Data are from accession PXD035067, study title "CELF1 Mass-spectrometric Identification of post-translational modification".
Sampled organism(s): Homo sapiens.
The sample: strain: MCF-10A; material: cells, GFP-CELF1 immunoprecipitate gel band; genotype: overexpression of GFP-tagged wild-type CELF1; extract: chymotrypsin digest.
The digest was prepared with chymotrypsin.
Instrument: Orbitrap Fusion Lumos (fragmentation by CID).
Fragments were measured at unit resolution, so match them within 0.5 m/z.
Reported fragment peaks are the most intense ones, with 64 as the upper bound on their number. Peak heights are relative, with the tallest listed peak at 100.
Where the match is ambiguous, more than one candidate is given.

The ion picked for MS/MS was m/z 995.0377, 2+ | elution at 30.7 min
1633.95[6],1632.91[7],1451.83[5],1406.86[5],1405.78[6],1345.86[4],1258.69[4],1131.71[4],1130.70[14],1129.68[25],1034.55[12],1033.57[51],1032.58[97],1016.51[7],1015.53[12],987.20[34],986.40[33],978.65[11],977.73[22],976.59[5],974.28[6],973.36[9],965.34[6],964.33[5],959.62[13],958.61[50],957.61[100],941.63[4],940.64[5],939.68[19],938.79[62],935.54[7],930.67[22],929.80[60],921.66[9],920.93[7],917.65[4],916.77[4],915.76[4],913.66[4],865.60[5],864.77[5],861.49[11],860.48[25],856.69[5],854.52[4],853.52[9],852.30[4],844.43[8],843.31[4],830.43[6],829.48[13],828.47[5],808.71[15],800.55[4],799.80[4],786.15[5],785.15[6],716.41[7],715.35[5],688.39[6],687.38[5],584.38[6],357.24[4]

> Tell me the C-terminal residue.
Leucine or isoleucine [L/I].

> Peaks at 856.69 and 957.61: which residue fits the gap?
It works out to 100.92, which fits threonine (T) (residue mass 101.05).

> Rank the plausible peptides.
RAEVKFEGDTLVNRIEL (99%)

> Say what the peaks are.
357.24 b3
584.38 b5
843.31 b7-NH3
856.69 y7
860.48 b7
861.49 b7 isotope
917.65 b8
929.80 b16++
957.61 y8
958.61 y8 isotope
986.40 prec-H2O++
1015.53 b9-NH3
1016.51 b9-NH3 isotope
1032.58 b9
1033.57 b9 isotope
1129.68 y10
1130.70 y10 isotope
1258.69 y11
1345.86 b12
1405.78 y12
1406.86 y12 isotope
1632.91 y14
1633.95 y14 isotope

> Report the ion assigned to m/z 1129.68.
Assignment for m/z 1129.68: y10, i.e. the last 10 residues (GDTLVNRIEL), charge 1+.

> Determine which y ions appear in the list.
y7, y8, y10, y11, y12 and y14.